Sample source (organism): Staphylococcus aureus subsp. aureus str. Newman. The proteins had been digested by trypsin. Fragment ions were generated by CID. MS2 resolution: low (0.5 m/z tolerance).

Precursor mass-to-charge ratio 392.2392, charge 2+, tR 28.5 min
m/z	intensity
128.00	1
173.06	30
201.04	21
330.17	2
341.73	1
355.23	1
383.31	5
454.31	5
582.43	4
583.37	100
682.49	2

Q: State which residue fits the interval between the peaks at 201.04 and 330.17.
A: The interval measures 129.13 and matches glutamate (E), residue mass 129.04.

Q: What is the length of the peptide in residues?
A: The peptide has 7 residues.

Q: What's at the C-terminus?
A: K, that is, lysine.

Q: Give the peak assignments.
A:
  355.23 y3+
  454.31 y4+
  583.37 y5+
  201.04 b2+
  330.17 b3+
  173.06 a2+
  383.31 precursor-H2O++

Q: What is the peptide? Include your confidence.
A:
1) TVEVTVK[+8.0142] (99%)

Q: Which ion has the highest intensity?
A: Ion: y5+. m/z: 583.37. Corresponds to the last 5 residues (EVTVK), charge 1+.